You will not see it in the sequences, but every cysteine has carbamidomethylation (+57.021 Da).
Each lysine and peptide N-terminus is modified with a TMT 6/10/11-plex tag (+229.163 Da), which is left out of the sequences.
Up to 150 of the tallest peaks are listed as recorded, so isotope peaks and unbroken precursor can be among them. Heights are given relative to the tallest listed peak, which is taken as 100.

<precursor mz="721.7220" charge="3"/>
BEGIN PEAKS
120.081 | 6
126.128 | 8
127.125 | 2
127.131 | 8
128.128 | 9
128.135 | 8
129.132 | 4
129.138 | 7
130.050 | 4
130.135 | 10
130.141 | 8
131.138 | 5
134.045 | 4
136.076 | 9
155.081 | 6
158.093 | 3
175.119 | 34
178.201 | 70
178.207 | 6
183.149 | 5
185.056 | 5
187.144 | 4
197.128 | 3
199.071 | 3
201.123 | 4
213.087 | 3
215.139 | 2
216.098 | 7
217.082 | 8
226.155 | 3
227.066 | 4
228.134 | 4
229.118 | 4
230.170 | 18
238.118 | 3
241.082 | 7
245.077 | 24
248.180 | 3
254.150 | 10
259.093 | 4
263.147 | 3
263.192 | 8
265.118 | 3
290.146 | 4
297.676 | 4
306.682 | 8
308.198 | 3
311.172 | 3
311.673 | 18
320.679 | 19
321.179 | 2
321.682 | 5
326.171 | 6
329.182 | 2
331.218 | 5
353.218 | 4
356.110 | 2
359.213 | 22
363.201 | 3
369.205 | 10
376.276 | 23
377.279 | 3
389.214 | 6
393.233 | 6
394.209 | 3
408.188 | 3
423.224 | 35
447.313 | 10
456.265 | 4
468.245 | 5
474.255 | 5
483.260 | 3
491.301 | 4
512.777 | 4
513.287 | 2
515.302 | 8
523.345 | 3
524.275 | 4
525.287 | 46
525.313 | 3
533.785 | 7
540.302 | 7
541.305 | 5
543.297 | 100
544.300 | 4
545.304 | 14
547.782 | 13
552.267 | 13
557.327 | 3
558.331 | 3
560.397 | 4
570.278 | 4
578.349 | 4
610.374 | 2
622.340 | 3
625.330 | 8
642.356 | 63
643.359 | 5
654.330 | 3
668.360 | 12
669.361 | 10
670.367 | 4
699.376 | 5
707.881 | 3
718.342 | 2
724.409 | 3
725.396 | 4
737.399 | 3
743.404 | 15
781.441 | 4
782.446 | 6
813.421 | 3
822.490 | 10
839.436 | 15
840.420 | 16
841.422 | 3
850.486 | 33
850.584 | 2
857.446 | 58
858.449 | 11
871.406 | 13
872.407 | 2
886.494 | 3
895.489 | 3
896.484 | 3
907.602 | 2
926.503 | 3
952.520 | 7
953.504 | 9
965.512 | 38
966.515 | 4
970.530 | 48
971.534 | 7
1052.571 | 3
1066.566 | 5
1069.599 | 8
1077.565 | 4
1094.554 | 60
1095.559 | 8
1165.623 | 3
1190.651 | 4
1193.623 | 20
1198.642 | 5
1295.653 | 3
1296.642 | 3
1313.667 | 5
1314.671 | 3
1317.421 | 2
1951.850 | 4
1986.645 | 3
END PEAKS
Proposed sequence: EPSPPIDEVINTPGVVDR
Assignment confidence: confident
Elemental formula: C92[13C]4H156N23[15N]O32; Monoisotopic mass: 2162.1422 Da; Mass error: +0.9 ppm; Bond coverage: 15 of 17; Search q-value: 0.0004; From protein: Importin subunit alpha-7 (Kpna6, O35345); Residues: 111-128; Species: Mus musculus; Precursor neutral mass: 2162.144 Da; Residues whose order the peaks leave open: G14-V15
Marked peaks:
m/z 543.297: b3
m/z 642.356: y6
m/z 1094.554: b8
m/z 857.446: y8
m/z 970.530: y9
m/z 525.287: b3-H2O
m/z 965.512: b7
m/z 423.224: internal PPID
m/z 175.119: y1
m/z 850.486: b6
m/z 245.077: internal DE
m/z 359.213: b1
m/z 1193.623: b9
m/z 230.170: whole tag
m/z 840.420: y8-NH3
m/z 839.436: y8-H2O
m/z 743.404: y7
m/z 545.304: y5
m/z 552.267: internal PPIDE
m/z 858.449: y8 isotope
m/z 254.150: internal PGV
m/z 822.490: a6
m/z 130.135: reporter
m/z 128.128: reporter
m/z 953.504: y9-NH3
m/z 515.302: a3
m/z 126.128: reporter
m/z 128.135: reporter
m/z 130.141: reporter
m/z 127.131: reporter
m/z 217.082: internal DE-CO
m/z 625.330: y6-NH3
m/z 1095.559: b8 isotope
m/z 1069.599: y10
m/z 971.534: y9 isotope
m/z 952.520: y9-H2O
m/z 129.138: reporter
m/z 216.098: internal NT
m/z 389.214: y3
m/z 155.081: internal PG
m/z 326.171: internal PID
m/z 1313.667: y12
m/z 331.218: a1
m/z 1198.642: y11
m/z 643.359: y6 isotope
m/z 131.138: reporter
m/z 1066.566: a8
m/z 468.245: internal PGVVD
m/z 456.265: b2
m/z 201.123: internal ID-CO
m/z 229.118: internal ID
m/z 129.132: reporter
m/z 966.515: b7 isotope
m/z 228.134: internal IN
m/z 544.300: b3 isotope
m/z 290.146: y2
m/z 227.066: internal DE-H2O
m/z 353.218: internal PGVV
m/z 725.396: y7-H2O
m/z 1314.671: y12 isotope
m/z 737.399: b5
m/z 1295.653: y12-H2O
m/z 363.201: y7-H2O^2
m/z 841.422: y8-NH3 isotope
m/z 158.093: y1-NH3
m/z 1052.571: y10-NH3
m/z 1165.623: a9
m/z 622.340: b4-H2O
m/z 308.198: internal PPI
m/z 311.172: internal INT-H2O
m/z 127.125: reporter
m/z 329.182: internal INT

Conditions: The sample was sourced from Mus musculus. Recorded for this sample: run type: fraction series; material: liver; genotype: Hlcs floxed; time: 24 h fasted; tmt mix: eGFP-injected control and iCre-injected Hlcs liver knockout; fraction: 23. The protease used was trypsin. The instrument in this experiment was Orbitrap Fusion Lumos; ions were fragmented by HCD.